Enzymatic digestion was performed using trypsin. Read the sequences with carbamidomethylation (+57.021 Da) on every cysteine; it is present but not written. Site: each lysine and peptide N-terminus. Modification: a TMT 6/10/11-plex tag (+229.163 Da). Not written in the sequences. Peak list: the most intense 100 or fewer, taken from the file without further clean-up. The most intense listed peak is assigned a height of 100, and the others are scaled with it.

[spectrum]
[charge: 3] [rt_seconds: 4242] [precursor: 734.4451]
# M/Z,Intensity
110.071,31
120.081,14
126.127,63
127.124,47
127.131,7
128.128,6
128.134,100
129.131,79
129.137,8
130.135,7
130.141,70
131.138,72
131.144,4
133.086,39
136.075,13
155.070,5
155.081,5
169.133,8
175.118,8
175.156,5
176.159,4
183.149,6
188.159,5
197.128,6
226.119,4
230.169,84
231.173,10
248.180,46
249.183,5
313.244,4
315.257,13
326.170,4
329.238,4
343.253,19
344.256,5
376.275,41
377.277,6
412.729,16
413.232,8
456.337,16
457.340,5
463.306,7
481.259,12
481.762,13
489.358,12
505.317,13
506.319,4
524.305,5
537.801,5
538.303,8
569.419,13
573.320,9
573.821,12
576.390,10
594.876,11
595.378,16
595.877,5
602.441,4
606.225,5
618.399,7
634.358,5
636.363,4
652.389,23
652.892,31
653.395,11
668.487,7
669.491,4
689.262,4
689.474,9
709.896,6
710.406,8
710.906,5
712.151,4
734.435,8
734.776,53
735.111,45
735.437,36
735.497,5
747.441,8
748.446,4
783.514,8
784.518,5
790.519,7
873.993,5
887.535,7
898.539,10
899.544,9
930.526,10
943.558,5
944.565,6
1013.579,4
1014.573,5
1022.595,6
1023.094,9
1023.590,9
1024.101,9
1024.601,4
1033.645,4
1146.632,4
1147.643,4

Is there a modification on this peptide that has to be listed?
No, nothing to report.

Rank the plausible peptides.
ILLVDDDRELTSLLK, confident

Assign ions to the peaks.
m/z 128.13: reporter
m/z 230.17: tag ion
m/z 129.13: reporter
m/z 131.14: reporter
m/z 130.14: reporter
m/z 126.13: reporter
m/z 127.12: reporter
m/z 376.28: y1+
m/z 652.89: y9++ 13C
m/z 652.39: y9++
m/z 343.25: b1+
m/z 456.34: b2+
m/z 315.26: a1+
m/z 569.42: b3+
m/z 489.36: y2+
m/z 653.40: y9++ 13C2
m/z 594.88: y8++
m/z 898.54: b6+
m/z 231.17: tag ion 13C
m/z 899.54: b6+ 13C
m/z 689.47: y4+
m/z 734.44: precursor+++
m/z 783.51: b5+
m/z 129.14: reporter
m/z 130.14: reporter
m/z 668.49: b4+
m/z 790.52: y5+
m/z 127.13: reporter
m/z 128.13: reporter
m/z 377.28: y1+ 13C
m/z 457.34: b2+ 13C
m/z 344.26: b1+ 13C
m/z 784.52: b5+ 13C
m/z 131.14: reporter
m/z 669.49: b4+ 13C
m/z 602.44: y3+